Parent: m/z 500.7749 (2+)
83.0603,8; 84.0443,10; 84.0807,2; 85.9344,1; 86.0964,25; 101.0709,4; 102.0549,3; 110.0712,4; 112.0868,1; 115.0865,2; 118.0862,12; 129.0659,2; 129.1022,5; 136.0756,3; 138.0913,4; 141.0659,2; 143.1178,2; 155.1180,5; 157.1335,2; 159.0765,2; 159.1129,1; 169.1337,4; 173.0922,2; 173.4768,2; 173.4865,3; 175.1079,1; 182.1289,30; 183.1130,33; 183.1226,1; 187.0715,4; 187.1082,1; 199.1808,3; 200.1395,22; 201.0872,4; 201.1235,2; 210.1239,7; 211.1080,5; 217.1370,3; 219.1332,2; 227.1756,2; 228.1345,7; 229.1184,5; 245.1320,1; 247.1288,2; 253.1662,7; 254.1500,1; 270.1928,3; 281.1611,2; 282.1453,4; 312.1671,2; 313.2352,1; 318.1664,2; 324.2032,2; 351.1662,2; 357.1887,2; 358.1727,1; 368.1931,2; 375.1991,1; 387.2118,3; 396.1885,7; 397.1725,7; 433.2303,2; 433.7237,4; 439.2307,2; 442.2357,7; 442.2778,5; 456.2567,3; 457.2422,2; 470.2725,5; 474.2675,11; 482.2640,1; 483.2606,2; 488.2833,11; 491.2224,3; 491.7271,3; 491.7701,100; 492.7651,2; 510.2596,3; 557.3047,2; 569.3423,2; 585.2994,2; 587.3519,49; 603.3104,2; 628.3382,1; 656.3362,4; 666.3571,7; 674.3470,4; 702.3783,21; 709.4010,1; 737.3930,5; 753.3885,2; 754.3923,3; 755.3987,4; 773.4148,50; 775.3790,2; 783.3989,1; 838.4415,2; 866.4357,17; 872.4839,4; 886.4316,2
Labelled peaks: 491.7701 is precursor-H2O++ | 773.4148 is y7+ | 587.3519 is y5+ | 86.0964 is imm L/I | 200.1395 is a2+ | 702.3783 is y6+ | 866.4357 is b8-NH3+ | 118.0862 is y1+ | 474.2675 is y4+ | 84.0443 is imm E-H2O | 210.1239 is b2-H2O+ | 228.1345 is b2+ | 442.2357 is b8++ | 397.1725 is b4-NH3+ | 666.3571 is b6-NH3+ | 396.1885 is b4-H2O+ | 229.1184 is y2-H2O+ | 211.1080 is b2-NH3+ | 737.3930 is b7-NH3+ | 470.2725 is int(LRAE) | 101.0709 is a1+ | 755.3987 is y7-H2O+ | 201.0872 is int(AE) | 187.0715 is int(AD) | 872.4839 is y8+ | 282.1453 is b3-NH3+ | 433.7237 is b8-NH3++ | 456.2567 is y4-H2O+ | 387.2118 is y7++ | 102.0549 is imm E | 270.1928 is int(LR) | 510.2596 is b5-NH3+ | 433.2303 is b8-H2O++ | 281.1611 is b3-H2O+ | 318.1664 is y3+ | 357.1887 is int(RAE) | 159.0765 is int(AD-CO) | 173.0922 is int(AE-CO) | 569.3423 is y5-H2O+ | 457.2422 is y4-NH3+ | 247.1288 is y2+ | 112.0868 is imm R-NH3
Candidate: QVADLRAEV
ID confidence: almost certain
PTMs: none; Calculated monoisotopic mass: 999.5349 Da; Backbone bonds with an ion: 8 of 8; Source protein: Ubiquitin carboxyl-terminal hydrolase 34 (USP34, Q70CQ2); Location: 1233-1241; Protein's organism: Homo sapiens; Observed mass: 999.535 Da; Order not shown by the fragments: none

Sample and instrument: The sample was obtained from Homo sapiens. The sample: run type: fraction series; strain: SK-N-MC expressing HLA-A*02:01; material: cells; health: Ewing sarcoma; treatment: interferon gamma; dose: 100 IU/mL; time: 24 h; extract: HLA class I peptides (bb7.2 immunoprecipitation); fraction: 5. Sample preparation did not include digestion with a protease. Instrument and fragmentation method: Orbitrap Fusion, HCD.